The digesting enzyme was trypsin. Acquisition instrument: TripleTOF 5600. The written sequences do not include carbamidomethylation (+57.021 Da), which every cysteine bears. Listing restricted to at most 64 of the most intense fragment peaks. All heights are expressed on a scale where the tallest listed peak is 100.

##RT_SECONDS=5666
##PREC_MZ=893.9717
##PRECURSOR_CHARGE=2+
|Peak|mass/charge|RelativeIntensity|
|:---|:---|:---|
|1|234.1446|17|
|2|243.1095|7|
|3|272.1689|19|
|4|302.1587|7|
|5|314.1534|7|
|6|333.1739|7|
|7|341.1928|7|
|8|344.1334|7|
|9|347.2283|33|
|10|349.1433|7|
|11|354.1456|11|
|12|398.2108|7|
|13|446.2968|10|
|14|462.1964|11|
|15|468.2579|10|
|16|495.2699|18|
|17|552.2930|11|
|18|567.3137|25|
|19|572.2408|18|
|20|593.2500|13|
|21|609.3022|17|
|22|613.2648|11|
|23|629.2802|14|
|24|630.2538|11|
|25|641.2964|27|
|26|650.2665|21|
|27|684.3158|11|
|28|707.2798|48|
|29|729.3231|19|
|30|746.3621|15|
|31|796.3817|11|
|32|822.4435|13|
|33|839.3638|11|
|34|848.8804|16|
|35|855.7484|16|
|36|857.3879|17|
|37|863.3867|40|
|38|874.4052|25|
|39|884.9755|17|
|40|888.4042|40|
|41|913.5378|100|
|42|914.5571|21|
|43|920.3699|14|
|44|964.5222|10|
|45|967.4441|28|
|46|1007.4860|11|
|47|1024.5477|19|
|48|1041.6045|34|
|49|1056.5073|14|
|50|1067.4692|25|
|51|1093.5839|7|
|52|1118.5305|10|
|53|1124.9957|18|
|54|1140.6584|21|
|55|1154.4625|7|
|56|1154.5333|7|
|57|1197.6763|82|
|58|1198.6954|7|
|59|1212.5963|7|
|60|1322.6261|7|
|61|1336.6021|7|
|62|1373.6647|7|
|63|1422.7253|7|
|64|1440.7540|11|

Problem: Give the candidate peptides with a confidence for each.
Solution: EFANQGVQPGELAVISK, 99%

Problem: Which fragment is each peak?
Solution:
234.1446	y2
243.1095	int. NQ
347.2283	y3
446.2968	y4
462.1964	b4
567.3137	int. PGELAV
572.2408	b5-H2O
630.2538	b6-NH3
729.3231	b7-NH3
857.3879	b8-NH3
874.4052	b8
884.9755	p-H2O(2+)
913.5378	y9
1041.6045	y10
1140.6584	y11
1197.6763	y12

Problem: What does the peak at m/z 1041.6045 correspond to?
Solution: m/z 1041.6045 is labelled y10, which refers to the last 10 residues (QPGELAVISK), charge 1+.

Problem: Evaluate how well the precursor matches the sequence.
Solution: Expected m/z 893.9703; deviation +1.5 ppm.

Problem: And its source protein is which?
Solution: Monodehydroascorbate reductase 1, peroxisomal (MDAR1, Q9LFA3), residues 23 to 39; the same sequence is also encoded elsewhere (other genes: 1).